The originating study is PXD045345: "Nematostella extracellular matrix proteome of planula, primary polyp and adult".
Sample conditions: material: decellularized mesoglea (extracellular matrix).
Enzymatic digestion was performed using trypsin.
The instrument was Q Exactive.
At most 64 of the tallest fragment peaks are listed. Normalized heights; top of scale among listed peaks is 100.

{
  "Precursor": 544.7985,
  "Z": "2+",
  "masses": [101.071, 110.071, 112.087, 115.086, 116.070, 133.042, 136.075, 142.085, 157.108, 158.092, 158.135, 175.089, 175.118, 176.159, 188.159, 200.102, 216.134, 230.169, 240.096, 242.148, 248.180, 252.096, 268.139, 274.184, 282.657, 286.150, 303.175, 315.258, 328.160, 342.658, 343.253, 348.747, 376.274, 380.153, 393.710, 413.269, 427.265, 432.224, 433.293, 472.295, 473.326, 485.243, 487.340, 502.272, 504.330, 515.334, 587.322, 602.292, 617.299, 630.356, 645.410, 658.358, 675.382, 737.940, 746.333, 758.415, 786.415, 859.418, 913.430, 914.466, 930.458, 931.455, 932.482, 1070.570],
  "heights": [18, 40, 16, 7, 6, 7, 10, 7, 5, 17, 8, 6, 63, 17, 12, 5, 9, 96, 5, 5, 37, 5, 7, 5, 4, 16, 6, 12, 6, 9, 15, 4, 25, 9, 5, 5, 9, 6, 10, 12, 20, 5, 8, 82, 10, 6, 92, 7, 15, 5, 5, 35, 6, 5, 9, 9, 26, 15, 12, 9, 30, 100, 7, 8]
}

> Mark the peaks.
[(175.118, "y_1"), (303.175, "y_2"), (502.272, "y_4"), (617.299, "y_5"), (746.333, "y_6"), (343.253, "b_1"), (472.295, "b_2"), (587.322, "b_3"), (658.358, "b_4"), (786.415, "b_5"), (157.108, "y_1-H2O"), (158.092, "y_1-NH3"), (286.150, "y_2-NH3"), (485.243, "y_4-NH3"), (315.258, "a_1"), (328.160, "internal AQQ"), (101.071, "imm. Q"), (112.087, "imm. R-NH3"), (230.169, "tag ion")]

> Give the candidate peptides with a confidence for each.
1. [TMT6plex]-LEDAQQR - 99%

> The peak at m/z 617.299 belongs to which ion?
The ion y_5 gives the peak at m/z 617.299; it corresponds to the last 5 residues (DAQQR), charge 1+.

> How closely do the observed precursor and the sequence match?
Against the calculated m/z of 544.7985, the error is 0.0 ppm.

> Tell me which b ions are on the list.
b1, b2, b3, b4 and b5.

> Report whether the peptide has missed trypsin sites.
Count: 0.